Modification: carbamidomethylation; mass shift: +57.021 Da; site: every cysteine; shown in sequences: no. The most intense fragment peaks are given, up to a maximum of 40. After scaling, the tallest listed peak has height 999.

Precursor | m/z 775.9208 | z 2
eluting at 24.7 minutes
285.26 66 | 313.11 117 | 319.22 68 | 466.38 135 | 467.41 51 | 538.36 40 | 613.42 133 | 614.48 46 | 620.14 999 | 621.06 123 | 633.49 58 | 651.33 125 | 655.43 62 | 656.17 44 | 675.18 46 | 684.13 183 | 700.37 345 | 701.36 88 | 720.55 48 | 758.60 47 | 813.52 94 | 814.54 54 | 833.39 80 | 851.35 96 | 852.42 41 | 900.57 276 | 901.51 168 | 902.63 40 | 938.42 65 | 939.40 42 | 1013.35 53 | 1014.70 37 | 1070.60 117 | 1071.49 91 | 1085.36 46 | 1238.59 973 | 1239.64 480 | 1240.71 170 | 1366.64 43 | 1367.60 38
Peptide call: AIGAPAGLSISFFSGR [99%]
PTMs: none
Calculated mass: 1549.8253 Da
Precursor error: +1.1 ppm
Intensity explained: 90%
Bonds covered: 11 of 15
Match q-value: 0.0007
Neutral mass: 1549.827 Da
Fragment annotation: a4+ at 285.26, b4+ at 313.11, y3+ at 319.22, y4+ at 466.38, y4+ iso1 at 467.41, b7+ at 538.36, y5+ at 613.42, y5+ iso1 at 614.48, y12++ at 620.14, b8-H2O+ at 633.49, b8+ at 651.33, y13++ at 655.43, y14++ at 684.13, y6+ at 700.37, y6+ iso1 at 701.36, b9-H2O+ at 720.55, y7+ at 813.52, y7+ iso1 at 814.54, b10-H2O+ at 833.39, b10+ at 851.35, b10+ iso1 at 852.42, y8+ at 900.57, y8+ iso1 at 901.51, b11+ at 938.42, b11+ iso1 at 939.40, y10+ at 1070.60, y10+ iso1 at 1071.49, y12+ at 1238.59, y12+ iso1 at 1239.64, y14+ at 1366.64, y14+ iso1 at 1367.60

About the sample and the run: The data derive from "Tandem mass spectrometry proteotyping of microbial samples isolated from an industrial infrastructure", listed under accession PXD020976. Microbial isolates from water of two industrial radionuclide storage pools were cultured and identified by tandem mass spectrometry proteotyping (phylopeptidomics). Each isolate proteome was analysed to determine its taxonomy, with no experimental comparison between conditions. Cell pellets lysed in LDS buffer with bead-beating, short SDS-PAGE migration, in-gel trypsin digestion, nanoLC C18 gradient, LTQ-Orbitrap XL MS/MS. The protease used was trypsin. Fragment m/z values are accurate only to about 0.5.